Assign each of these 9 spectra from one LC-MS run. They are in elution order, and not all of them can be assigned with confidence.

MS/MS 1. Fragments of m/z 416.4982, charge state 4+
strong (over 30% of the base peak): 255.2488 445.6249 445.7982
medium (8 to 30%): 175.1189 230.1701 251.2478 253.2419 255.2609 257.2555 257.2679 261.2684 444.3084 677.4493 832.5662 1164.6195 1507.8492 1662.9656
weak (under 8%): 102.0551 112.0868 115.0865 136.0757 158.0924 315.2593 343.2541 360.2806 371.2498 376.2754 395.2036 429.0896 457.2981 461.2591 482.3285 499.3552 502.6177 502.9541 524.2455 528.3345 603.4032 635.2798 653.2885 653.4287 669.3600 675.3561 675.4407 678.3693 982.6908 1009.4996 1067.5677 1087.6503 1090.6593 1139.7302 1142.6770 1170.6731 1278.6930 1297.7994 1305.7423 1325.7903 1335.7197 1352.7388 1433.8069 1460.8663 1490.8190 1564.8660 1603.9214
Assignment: [+229.1629]-LRPGK[+229.1629]EEGYR
Certainty: 0.90
PTMs: a TMT 6/10/11-plex tag on the N-terminus and a TMT 6/10/11-plex tag on K5 | Precursor neutral mass: 1661.964 Da
Marked peaks:
102.0551	Imm-E
112.0868	Imm-R-NH3
136.0757	Imm-Y
158.0924	y1-NH3
175.1189	y1
230.1701	tag ion
315.2593	a1
343.2541	b1
395.2036	y3
482.3285	b2-NH3
499.3552	b2
524.2455	y4
635.2798	y5-H2O
653.2885	y5
653.4287	b4
1067.5677	y7
1139.7302	b6
1164.6195	y8
1297.7994	a8
1325.7903	b8
1662.9656	prec

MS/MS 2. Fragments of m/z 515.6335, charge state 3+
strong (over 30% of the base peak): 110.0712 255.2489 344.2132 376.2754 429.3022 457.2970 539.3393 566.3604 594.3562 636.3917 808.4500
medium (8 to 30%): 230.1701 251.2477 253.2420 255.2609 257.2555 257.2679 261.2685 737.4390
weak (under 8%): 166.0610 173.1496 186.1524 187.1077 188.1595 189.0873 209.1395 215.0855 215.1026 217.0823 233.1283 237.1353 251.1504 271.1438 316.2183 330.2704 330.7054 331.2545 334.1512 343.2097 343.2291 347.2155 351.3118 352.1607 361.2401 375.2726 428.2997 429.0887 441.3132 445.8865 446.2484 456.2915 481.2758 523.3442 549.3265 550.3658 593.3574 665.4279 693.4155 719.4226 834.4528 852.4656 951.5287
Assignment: [+229.1629]-NIHVDTPYK[+229.1629]
Certainty: 0.99
PTMs: a TMT 6/10/11-plex tag on the N-terminus and a TMT 6/10/11-plex tag on K9 | Precursor neutral mass: 1543.879 Da
Marked peaks:
110.0712	Imm-H
187.1077	internal VD-CO
189.0873	internal DT-CO
209.1395	internal HV-CO
215.1026	internal VD
217.0823	internal DT
230.1701	tag ion
237.1353	internal HV
251.1504	internal IH
316.2183	a1
344.2132	b1
347.2155	b4 2+
352.1607	internal HVD
376.2754	y1
429.3022	a2
446.2484	b6-H2O 2+
457.2970	b2
539.3393	y2
566.3604	a3
594.3562	b3
636.3917	y3
719.4226	y4-H2O
737.4390	y4
808.4500	b5
834.4528	y5-H2O
852.4656	y5
951.5287	y6

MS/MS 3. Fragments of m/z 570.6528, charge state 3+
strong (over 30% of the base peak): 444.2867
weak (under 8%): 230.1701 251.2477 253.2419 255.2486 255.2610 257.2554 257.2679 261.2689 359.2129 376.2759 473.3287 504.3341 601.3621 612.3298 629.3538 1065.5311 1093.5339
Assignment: [+229.1629]-RNEFMGELQK[+229.1629]
Certainty: 0.90
PTMs: a TMT 6/10/11-plex tag on the N-terminus and a TMT 6/10/11-plex tag on K10 | Species: Cyprinodon variegatus | Precursor neutral mass: 1708.937 Da
Marked peaks:
230.1701	tag ion
376.2759	y1
504.3341	y2
601.3621	a3
612.3298	b3-NH3
629.3538	b3
1065.5311	a7
1093.5339	b7

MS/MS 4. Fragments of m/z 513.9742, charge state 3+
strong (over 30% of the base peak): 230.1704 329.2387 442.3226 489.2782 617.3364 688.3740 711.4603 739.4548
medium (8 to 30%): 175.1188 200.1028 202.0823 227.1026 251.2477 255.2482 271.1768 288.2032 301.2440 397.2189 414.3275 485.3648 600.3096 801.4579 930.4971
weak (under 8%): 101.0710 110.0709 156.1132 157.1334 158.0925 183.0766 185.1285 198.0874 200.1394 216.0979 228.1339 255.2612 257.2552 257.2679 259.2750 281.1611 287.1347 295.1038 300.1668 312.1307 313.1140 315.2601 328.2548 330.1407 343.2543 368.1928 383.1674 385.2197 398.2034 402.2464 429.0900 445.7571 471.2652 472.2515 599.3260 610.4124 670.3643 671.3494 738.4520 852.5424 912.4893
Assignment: [+229.1629]-VLAPELAQSNIR
Certainty: 0.99
PTMs: a TMT 6/10/11-plex tag on the N-terminus | Species: Cyprinodon variegatus | Precursor neutral mass: 1538.901 Da
Marked peaks:
101.0710	Imm-Q
157.1334	internal LA-CO
158.0925	y1-NH3
175.1188	y1
185.1285	internal LA
198.0874	internal QS-H2O
200.1028	internal AQ
200.1394	internal NI-CO
202.0823	internal SN
216.0979	internal QS
227.1026	internal PE
228.1339	internal NI
230.1704	tag ion
271.1768	y2-NH3
287.1347	internal AQS
288.2032	y2
300.1668	y5-H2O 2+
301.2440	a1
312.1307	internal QSN-H2O
329.2387	b1
330.1407	internal QSN
385.2197	y3-NH3
402.2464	y3
414.3275	a2
442.3226	b2
471.2652	y4-H2O
472.2515	y4-NH3
485.3648	a3
489.2782	y4
599.3260	y5-H2O
600.3096	y5-NH3
610.4124	b4
617.3364	y5
670.3643	y6-H2O
671.3494	y6-NH3
688.3740	y6
711.4603	a5
739.4548	b5
801.4579	y7
852.5424	b6
912.4893	y8-H2O
930.4971	y8

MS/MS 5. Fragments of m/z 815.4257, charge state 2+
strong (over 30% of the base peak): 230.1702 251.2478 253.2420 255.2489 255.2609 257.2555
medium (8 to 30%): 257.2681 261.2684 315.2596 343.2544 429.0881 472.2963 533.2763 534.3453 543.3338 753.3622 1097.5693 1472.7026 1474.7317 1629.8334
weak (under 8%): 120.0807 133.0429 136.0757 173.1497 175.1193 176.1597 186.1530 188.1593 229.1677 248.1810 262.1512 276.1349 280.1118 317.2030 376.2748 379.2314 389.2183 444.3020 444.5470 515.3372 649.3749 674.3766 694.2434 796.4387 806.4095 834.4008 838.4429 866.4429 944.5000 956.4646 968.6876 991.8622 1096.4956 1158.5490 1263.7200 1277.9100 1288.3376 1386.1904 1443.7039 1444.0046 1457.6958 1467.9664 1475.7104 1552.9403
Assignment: [+229.1629]-LEAMC[+57.0215]FDGTK[+229.1629]
Certainty: 0.99
PTMs: a TMT 6/10/11-plex tag on the N-terminus, carbamidomethylation on C5 and a TMT 6/10/11-plex tag on K10 | Precursor neutral mass: 1628.837 Da
Marked peaks:
120.0807	Imm-F
133.0429	Imm-C(cam)
230.1702	tag ion
315.2596	a1
343.2544	b1
376.2748	y1
444.3020	a2
472.2963	b2
515.3372	a3
534.3453	y3
543.3338	b3
649.3749	y4
674.3766	b4
796.4387	y5
806.4095	prec-H2O 2+
834.4008	b5
956.4646	y6
1096.4956	b7
1158.5490	y8
1629.8334	prec

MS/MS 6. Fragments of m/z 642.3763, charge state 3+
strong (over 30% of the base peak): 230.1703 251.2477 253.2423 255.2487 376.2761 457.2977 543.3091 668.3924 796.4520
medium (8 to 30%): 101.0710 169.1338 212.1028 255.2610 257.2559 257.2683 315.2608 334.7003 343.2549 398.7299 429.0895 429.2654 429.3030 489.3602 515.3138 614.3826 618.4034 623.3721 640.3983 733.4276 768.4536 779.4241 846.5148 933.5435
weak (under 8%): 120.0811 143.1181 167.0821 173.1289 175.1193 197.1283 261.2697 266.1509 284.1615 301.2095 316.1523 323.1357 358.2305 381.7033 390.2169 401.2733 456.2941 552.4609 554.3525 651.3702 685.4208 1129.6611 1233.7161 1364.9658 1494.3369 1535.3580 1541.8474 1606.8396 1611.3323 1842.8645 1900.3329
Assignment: [+229.1629]-LNPNQPVSLDELK[+229.1629]
Certainty: 0.99
PTMs: a TMT 6/10/11-plex tag on the N-terminus and a TMT 6/10/11-plex tag on K13 | Species: Cyprinodon variegatus | Precursor neutral mass: 1924.107 Da
Marked peaks:
101.0710	Imm-Q
230.1703	tag ion
266.1509	internal PVS-H2O
284.1615	internal PVS
315.2608	a1
316.1523	internal SLD
343.2549	b1
376.2761	y1
429.3030	a2
457.2977	b2
489.3602	y2
554.3525	b3
618.4034	y3
640.3983	a4
651.3702	b4-NH3
668.3924	b4
733.4276	y4
768.4536	a5
779.4241	b5-NH3
796.4520	b5
846.5148	y5
933.5435	y6
1129.6611	y8

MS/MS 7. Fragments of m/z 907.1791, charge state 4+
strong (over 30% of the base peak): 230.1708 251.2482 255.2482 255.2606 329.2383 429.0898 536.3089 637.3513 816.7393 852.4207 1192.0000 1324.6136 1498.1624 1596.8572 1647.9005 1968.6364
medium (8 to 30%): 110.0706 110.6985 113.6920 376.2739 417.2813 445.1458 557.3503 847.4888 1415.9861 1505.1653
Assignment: [+229.1629]-VLDNSMFC[+57.0215]AGHLQGGVDSC[+57.0215]QGDSGGPLTC[+57.0215]K[+229.1629]
Certainty: 0.60
Alternative assignments: other, 0.40
Precursor neutral mass: 3624.687 Da
Marked peaks:
110.0706	Imm-H
230.1708	tag ion
329.2383	b1
376.2739	y1
536.3089	y2
557.3503	b3
637.3513	y3
847.4888	y5
1324.6136	b10

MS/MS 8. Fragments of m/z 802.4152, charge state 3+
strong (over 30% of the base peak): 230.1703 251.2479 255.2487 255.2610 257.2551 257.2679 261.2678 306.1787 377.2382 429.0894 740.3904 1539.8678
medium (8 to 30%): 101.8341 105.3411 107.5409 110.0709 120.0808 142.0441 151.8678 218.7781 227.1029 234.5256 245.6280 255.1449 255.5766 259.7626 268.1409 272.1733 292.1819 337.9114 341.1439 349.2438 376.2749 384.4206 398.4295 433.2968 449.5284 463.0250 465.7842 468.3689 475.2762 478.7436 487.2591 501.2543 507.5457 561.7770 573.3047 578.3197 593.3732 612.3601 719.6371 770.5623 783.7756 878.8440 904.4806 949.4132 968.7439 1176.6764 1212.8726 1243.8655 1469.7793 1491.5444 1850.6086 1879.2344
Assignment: [+229.1629]-FPHEFNPENFLNEQGK[+229.1629]
Certainty: 0.90
PTMs: a TMT 6/10/11-plex tag on the N-terminus and a TMT 6/10/11-plex tag on K16 | Precursor neutral mass: 2404.224 Da
Marked peaks:
110.0709	Imm-H
120.0808	Imm-F
230.1703	tag ion
306.1787	b3 2+
349.2438	a1
376.2749	y1
377.2382	b1
433.2968	y2
501.2543	b6 2+
740.3904	b4

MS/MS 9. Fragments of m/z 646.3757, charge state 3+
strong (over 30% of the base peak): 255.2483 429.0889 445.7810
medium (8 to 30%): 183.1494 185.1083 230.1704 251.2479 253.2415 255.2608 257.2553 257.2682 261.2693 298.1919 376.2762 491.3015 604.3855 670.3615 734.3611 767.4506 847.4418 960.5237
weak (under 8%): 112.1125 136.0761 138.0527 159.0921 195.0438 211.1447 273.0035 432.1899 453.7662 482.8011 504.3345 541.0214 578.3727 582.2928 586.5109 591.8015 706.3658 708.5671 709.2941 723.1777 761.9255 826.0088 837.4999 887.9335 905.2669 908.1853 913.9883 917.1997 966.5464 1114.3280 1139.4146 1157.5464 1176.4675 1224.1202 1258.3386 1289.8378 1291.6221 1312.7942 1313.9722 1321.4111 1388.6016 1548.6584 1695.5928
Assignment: [+229.1629]-VM[+15.9949]EELLPIYIDK[+229.1629]
Certainty: 0.99
PTMs: a TMT 6/10/11-plex tag on the N-terminus, oxidation on M2 and a TMT 6/10/11-plex tag on K12 | Precursor neutral mass: 1936.105 Da
Marked peaks:
136.0761	Imm-Y
230.1704	tag ion
376.2762	y1
491.3015	y2
604.3855	y3
670.3615	b4-CH4SO
706.3658	a4
734.3611	b4
767.4506	y4
847.4418	b5
960.5237	b6

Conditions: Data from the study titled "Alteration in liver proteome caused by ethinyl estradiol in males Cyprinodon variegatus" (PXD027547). Species of origin: Cyprinodon variegatus. Liver proteins extracted in urea/thiourea/CHAPS by sonication, acetone precipitated, trypsin digested, TMT10-plex labelled, pooled, high-pH reversed-phase fractionated into 8 fractions; nanoLC (EASY-nLC) ESI-MS/MS on LTQ Orbitrap Elite. Conditions of this sample: run type: fraction series; material: liver; sex: male; TMT mix: 5 ethinyl estradiol 100 ng/L pools and 5 solvent control (DMSO) pools; time: 7 days exposure. The protease used was trypsin. Mass spectrometer used: LTQ Orbitrap Elite.